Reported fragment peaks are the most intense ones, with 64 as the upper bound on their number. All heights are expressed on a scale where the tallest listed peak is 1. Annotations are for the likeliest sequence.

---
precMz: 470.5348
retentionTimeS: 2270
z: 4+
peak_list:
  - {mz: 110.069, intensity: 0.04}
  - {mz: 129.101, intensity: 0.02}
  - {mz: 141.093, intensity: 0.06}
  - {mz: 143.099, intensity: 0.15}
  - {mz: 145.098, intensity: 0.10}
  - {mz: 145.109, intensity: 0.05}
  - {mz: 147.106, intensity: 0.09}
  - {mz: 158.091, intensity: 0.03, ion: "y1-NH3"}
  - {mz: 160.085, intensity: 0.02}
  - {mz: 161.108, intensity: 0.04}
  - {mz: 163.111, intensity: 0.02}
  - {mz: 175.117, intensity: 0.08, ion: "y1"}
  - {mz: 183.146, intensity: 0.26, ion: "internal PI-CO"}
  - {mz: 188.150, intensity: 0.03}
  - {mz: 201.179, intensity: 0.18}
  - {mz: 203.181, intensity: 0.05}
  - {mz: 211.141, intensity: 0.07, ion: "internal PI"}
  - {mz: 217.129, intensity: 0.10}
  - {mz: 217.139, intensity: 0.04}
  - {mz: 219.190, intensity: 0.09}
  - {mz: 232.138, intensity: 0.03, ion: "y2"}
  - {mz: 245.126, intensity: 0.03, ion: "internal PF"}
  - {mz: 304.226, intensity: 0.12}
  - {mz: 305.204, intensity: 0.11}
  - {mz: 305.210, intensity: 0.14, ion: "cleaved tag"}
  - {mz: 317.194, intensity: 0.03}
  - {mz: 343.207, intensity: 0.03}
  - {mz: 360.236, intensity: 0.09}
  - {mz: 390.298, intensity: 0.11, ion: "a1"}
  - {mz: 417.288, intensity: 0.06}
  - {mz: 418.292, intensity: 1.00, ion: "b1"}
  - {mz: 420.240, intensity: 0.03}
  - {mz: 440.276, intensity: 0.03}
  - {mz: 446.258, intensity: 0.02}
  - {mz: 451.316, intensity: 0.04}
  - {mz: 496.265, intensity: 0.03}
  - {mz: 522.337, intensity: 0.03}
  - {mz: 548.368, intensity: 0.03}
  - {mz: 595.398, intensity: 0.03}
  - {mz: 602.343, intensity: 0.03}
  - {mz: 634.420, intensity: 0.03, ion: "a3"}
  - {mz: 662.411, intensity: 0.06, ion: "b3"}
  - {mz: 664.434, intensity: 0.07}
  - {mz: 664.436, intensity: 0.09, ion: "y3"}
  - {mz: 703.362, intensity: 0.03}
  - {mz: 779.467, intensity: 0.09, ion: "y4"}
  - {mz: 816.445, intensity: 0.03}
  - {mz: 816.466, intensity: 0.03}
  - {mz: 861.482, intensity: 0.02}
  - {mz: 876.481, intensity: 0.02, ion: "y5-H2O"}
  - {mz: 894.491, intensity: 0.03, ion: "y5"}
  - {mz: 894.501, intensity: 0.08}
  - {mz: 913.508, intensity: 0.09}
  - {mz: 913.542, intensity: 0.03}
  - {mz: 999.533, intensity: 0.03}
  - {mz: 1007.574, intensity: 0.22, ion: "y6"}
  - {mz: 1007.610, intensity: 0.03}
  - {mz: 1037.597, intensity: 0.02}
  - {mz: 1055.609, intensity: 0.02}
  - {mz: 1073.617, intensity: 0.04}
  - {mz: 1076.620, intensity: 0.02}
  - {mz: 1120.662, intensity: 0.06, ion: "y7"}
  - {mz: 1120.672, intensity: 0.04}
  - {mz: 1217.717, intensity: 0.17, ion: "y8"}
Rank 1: (itraq8)-LPFPIIDDK(itraq8)GR [confident]
Mods: an iTRAQ 8-plex tag on the N-terminus and an iTRAQ 8-plex tag on K9
Formula: C73[13C]14H143N21[15N]2O22
Calculated monoisotopic mass: 1878.1188 Da
Error: -4.6 ppm
Share of listed intensity explained: 51%
Bond coverage: 9 of 10
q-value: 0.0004
Order taken from the database: P2-F3

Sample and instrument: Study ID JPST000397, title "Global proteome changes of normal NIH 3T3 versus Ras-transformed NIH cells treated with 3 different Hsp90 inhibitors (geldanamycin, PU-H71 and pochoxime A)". Origin (species): Mus musculus. Experimental condition: material: cultured fibroblast cells; time: 24 h treatment; medium: DMEM with 10% fetal bovine serum; mixed in run: normal NIH-3T3 and Ras-transformed NIH-3T3 cells treated with vehicle (DMSO), geldanamycin, PU-H71 or pochoxime A. The proteins underwent trypsin digestion. Which instrument? TripleTOF 5600.